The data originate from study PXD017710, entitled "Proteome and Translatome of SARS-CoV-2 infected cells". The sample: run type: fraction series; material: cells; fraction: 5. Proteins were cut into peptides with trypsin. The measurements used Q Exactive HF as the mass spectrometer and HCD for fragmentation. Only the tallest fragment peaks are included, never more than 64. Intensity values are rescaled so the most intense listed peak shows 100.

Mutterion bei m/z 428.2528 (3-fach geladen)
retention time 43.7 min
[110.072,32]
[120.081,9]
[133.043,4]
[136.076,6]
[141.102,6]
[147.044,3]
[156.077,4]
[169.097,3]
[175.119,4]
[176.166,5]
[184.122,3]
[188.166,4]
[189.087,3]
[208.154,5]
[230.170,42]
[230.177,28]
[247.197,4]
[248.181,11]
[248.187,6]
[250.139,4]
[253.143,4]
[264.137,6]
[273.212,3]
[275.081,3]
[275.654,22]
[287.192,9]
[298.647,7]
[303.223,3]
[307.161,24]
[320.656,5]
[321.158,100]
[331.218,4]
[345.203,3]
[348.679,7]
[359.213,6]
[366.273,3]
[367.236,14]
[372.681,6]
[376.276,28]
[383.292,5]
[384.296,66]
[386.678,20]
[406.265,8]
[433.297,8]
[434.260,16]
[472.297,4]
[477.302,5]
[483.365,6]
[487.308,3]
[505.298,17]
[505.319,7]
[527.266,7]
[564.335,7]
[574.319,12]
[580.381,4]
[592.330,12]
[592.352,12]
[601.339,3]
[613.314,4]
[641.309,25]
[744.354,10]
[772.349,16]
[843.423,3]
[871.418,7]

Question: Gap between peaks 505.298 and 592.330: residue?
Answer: The match is serine (S): gap 87.032, residue mass 87.032.

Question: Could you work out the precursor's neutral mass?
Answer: 1281.737 Da. Working: subtract the proton mass 1.00728 from the m/z, then multiply by 3.

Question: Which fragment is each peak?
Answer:
mz,ion
120.081,imm. F
230.170,whole tag
287.192,b1
376.276,y1
406.265,a2
434.260,b2
477.302,a3
487.308,y2-H2O
505.298,b3
505.319,y2
564.335,a4
574.319,b4-H2O
592.330,b4
592.352,y3

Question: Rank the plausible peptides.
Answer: {"[+229.1629]-GFASVSEK[+229.1629]": "99%"}

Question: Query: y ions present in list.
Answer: y1, y2 and y3.

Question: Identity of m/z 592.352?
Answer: m/z 592.352 is labelled y3, which refers to the last 3 residues (SEK), charge 1+.

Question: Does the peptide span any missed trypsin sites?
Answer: No.

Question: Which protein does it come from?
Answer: Dynein axonemal assembly factor 10 (DNAAF10, Q96MX6), residues 249 to 256.